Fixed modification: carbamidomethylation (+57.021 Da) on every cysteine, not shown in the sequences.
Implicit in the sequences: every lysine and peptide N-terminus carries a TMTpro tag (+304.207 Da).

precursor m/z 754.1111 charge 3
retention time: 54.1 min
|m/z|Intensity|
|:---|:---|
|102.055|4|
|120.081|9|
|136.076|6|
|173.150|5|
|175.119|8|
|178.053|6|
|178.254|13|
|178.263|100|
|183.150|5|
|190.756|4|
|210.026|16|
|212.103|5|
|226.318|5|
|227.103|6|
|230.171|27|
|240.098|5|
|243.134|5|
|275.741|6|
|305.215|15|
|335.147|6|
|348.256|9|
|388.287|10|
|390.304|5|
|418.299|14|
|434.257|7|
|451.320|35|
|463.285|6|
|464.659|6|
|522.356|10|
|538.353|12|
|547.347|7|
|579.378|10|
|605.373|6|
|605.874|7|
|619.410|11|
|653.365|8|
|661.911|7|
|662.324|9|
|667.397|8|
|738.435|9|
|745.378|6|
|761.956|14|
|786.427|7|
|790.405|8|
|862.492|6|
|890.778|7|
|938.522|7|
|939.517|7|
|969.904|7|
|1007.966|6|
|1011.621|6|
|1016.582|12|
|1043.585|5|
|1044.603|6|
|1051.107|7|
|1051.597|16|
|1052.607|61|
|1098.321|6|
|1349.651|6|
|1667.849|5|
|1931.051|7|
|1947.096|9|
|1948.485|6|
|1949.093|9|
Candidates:
- LTEKELAEAESK (0.99)
Error: -1.3 ppm; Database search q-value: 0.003; Precursor neutral mass: 2259.311 Da; Residues whose order the peaks leave open: T2-E5, A7-E8
Assignments: 451.320: y1, 538.353: y2, 667.397: y3, 738.435: y4, 938.522: y6, 1051.597: y7, 418.299: b1, 605.373: b5^2, 661.911: b6^2, 761.956: b8^2, 862.492: y10-H2O^2, 390.304: a1, 102.055: Imm-E, 305.215: tag ion, 605.874: b5^2 M+1

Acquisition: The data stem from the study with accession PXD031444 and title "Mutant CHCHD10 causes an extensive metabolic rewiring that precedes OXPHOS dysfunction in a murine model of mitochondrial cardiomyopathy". organism=Mus musculus. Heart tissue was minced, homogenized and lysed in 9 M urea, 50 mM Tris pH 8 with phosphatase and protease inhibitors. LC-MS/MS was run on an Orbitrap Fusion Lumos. Conditions of this sample: material: heart. Protein digestion was performed with trypsin. Data were collected with HCD fragmentation on Orbitrap Fusion Lumos.